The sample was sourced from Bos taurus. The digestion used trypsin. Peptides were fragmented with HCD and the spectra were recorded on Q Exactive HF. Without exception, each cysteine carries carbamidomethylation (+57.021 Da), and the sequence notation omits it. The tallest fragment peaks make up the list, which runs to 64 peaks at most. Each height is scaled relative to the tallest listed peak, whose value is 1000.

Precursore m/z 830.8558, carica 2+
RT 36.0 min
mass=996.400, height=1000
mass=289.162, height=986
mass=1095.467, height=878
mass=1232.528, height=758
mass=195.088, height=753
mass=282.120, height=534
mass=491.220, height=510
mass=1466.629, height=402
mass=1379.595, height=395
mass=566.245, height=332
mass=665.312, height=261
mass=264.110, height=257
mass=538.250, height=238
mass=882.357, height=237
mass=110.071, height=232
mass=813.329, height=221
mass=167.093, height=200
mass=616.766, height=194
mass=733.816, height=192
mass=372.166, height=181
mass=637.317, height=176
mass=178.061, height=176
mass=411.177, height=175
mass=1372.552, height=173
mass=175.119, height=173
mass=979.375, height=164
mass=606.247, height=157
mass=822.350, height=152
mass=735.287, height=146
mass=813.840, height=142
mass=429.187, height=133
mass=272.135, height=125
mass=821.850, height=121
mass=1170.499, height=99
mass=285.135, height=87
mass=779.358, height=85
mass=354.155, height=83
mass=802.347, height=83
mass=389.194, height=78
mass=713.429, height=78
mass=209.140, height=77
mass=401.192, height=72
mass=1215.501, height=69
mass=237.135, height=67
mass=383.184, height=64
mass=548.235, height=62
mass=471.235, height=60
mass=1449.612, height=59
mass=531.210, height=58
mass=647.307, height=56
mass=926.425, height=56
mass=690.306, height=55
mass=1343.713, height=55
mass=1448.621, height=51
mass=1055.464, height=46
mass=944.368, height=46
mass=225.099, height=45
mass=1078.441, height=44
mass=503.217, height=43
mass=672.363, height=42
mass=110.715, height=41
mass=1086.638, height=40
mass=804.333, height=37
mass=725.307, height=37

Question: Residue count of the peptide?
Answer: 14 amino acid residues.

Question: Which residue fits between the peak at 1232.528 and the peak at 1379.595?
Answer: Gap of 147.067 observed, consistent with residue mass 147.068 for phenylalanine (F).

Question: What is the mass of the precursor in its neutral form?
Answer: With 1.00728 as the proton mass, (m/z − 1.00728) × 2 = 1659.697 Da.

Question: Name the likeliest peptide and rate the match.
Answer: {"GHSFHVNFEDSDNR": "confident"}

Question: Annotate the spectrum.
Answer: 996.400 (y8); 289.162 (y2); 1095.467 (y9); 1232.528 (y10); 195.088 (b2); 282.120 (b3); 491.220 (y4); 1466.629 (y12); 1379.595 (y11); 566.245 (b5); 665.312 (b6); 264.110 (b3-H2O); 538.250 (a5); 882.357 (y7); 110.071 (H immonium); 167.093 (a2); 616.766 (y10 2+); 733.816 (y12 2+); 372.166 (internal HSF); 637.317 (a6); 411.177 (b4-H2O); 1372.552 (b12); 175.119 (y1); 979.375 (y8-NH3); 606.247 (y5); 822.350 (parent-NH3 2+); 735.287 (y6); 429.187 (b4); 272.135 (y2-NH3); 821.850 (parent-H2O 2+); 1170.499 (b10); 285.135 (internal FH); 779.358 (b7); 354.155 (internal HSF-H2O); 802.347 (y13 2+); 209.140 (internal HV-CO); 401.192 (a4); 1215.501 (y10-NH3); 237.135 (internal HV); 548.235 (y9 2+); 471.235 (internal SFHV); 1449.612 (y12-NH3); 647.307 (b6-H2O); 926.425 (b8); 690.306 (y11 2+); 1448.621 (y12-H2O); 1055.464 (b9); 225.099 (internal HS); 1078.441 (y9-NH3); 725.307 (y12-NH3 2+)

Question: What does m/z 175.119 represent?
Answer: For m/z 175.119, the assignment is y1: the last residue (R), charge 1+.